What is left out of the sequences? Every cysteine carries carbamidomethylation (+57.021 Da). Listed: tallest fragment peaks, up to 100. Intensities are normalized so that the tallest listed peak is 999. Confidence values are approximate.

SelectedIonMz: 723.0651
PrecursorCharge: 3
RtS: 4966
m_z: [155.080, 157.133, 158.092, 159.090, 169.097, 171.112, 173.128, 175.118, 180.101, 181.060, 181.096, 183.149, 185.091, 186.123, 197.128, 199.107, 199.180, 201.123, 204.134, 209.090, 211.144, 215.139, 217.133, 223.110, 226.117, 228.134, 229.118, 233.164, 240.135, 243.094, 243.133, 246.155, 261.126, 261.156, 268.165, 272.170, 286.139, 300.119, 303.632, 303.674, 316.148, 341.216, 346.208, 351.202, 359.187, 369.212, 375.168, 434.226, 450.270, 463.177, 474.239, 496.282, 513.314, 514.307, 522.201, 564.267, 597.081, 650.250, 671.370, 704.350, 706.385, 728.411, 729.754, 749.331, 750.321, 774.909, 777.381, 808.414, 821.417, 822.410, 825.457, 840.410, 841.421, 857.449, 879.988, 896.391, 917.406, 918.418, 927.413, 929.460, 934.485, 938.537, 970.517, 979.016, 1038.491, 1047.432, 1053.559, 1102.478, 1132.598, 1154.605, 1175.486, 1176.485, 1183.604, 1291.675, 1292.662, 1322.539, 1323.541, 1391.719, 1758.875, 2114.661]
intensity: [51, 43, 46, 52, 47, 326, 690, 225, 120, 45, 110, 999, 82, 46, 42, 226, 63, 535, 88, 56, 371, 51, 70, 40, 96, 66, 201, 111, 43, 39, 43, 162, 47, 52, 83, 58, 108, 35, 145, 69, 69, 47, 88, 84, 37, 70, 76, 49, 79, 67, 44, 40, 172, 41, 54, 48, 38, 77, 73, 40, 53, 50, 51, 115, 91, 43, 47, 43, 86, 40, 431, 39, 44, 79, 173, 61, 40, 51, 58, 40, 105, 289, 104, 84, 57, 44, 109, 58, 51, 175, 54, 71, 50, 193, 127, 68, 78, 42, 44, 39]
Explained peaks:
183.149	a_2
825.457	y_7
211.144	b_2
938.537	y_8
175.118	y_1
1291.675	y_11
1154.605	y_10
879.988	y_16^2
513.314	y_4
1053.559	y_9
970.517	y_18-NH3^2
979.016	y_18^2
268.165	PIG internal
369.212	TPIG internal
728.411	y_6
158.092	y_1-NH3
774.909	y_14^2
496.282	y_4-NH3
Proposed peptide: PLPTPIGTVHTDLPSQPQLR (confidence 0.99)
PTMs: none | Chemical formula: C97H159N27O29 | Precursor error: -2.9 ppm | Matched intensity: 35% | Bond coverage: 11 of 19 | Source protein: Casein kinase I isoform gamma-2 (CSNK1G2, P78368) | Position in protein: 333-352 | Measured neutral mass: 2166.173 Da

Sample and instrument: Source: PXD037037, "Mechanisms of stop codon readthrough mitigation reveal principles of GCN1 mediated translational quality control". Species listed for the study: Caenorhabditis elegans and Homo sapiens. Enzymatic digestion was performed using trypsin. Fragment spectra were generated by HCD and measured on Q Exactive HF.